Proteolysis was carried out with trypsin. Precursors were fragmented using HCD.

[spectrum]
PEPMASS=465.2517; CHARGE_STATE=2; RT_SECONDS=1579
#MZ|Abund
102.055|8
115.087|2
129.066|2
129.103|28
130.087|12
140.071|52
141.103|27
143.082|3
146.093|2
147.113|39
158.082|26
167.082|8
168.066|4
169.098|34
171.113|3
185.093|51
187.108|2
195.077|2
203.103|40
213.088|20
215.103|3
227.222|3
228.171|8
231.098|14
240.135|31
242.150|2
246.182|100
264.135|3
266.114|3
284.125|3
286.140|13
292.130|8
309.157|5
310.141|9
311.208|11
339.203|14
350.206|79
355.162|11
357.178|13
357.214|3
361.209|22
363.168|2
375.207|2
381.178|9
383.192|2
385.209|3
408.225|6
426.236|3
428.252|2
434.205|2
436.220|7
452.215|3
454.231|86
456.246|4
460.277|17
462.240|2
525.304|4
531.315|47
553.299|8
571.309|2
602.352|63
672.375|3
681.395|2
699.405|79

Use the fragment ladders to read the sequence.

The 2+ precursor ion, m/z 465.2517, has neutral mass 928.489 Da.

y ladder from the C-terminus, baseline water + proton = 19.018:
y1 147.113: +128.095 = K
y2 246.182: +99.069 = V
y3 361.209: +115.027 = D
y4 460.277: +99.068 = V
y5 531.315: +71.038 = A
y6 602.352: +71.037 = A
y7 699.405: +97.053 = P
How far from the last y ion to MH+? 230.09 = a gap that fits E + T, or M + V (order open)

From these steps alone: (230.09 Da)PAAVDVK.

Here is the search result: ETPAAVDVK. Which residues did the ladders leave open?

ET accounts for the 230.09 gap (calc. 230.090).
Calculated mass 928.487 Da; observed 928.489 Da.

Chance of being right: 99%
Peak identities:
147.113 y1
246.182 y2
361.209 y3
460.277 y4
531.315 y5
602.352 y6
699.405 y7
350.206 y7^2
231.098 b2
129.103 y1-18
130.087 y1-17
228.171 y2-18
681.395 y7-18
213.088 b2-18
310.141 b3-18
381.178 b4-18
452.215 b5-18
102.055 a1
203.103 a2
456.246 p-18^2
115.087 AA-28 internal
141.103 PA-28 internal
143.082 AA internal
169.098 PA internal
171.113 AV internal
187.108 VD-28 internal
215.103 VD internal
240.135 PAA internal
242.150 AAV internal
286.140 AVD internal
339.203 PAAV internal
357.178 AAVD internal
385.209 AVDV internal
454.231 PAAVD internal
553.299 PAAVDV internal